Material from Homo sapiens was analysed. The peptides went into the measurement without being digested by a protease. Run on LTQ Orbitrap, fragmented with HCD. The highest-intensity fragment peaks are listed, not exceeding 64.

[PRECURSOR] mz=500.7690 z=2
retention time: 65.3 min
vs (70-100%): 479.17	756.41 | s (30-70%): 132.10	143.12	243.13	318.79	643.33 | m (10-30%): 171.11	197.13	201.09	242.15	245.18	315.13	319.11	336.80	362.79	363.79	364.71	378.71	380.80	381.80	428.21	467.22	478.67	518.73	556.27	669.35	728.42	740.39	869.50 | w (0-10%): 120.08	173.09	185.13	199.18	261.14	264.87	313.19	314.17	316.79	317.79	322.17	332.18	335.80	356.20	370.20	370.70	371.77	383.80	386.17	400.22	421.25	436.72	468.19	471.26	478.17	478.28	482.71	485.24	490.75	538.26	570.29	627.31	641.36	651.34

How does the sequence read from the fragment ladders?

The 2+ precursor at m/z 500.7690 corresponds to a neutral mass of 999.523 Da.

y-ion ladder, read starting at the C-terminus, from H2O plus a proton (19.018):
y1 132.10: +113.08 = L/I
y2 261.14: +129.04 = E
y3 332.18: +71.04 = A
Mass difference, last y ion to MH+: 668.35 = residues not identified by this step

b ions: N-terminus first, starting mass one proton (1.007):
b2 171.11: +170.10 = tentatively A + V, or G + L/I, order unknown
b3 242.15: +71.04 = A
b4 313.19: +71.04 = A
b6 485.24: +172.05 = tentatively D + G, order unknown
b7 556.27: +71.03 = A
b8 669.35: +113.08 = L/I
b9 740.39: +71.04 = A
The gap from the last b ion to the whole peptide (MH+, less water) is 242.13, which corresponds to tentatively E + L/I, or K + N, order unknown

Sequence with mass gaps: <170.10>AA<172.05>ALAEL. L is written for L/I.

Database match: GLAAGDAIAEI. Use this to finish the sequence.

The gap of 170.10 is GL, calculated 170.106.
The gap of 172.05 is GD, calculated 172.048.
The whole peptide comes to 999.524 Da, against 999.523 measured.

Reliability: 99%
Interpreted peaks: [(132.10, "y1"), (261.14, "y2"), (332.18, "y3"), (171.11, "b2"), (242.15, "b3"), (313.19, "b4"), (485.24, "b6"), (556.27, "b7"), (669.35, "b8"), (740.39, "b9"), (243.13, "y2-H2O"), (314.17, "y3-H2O"), (467.22, "b6-H2O"), (538.26, "b7-H2O"), (651.34, "b8-H2O"), (143.12, "a2"), (641.36, "a8"), (315.13, "AAGD internal")]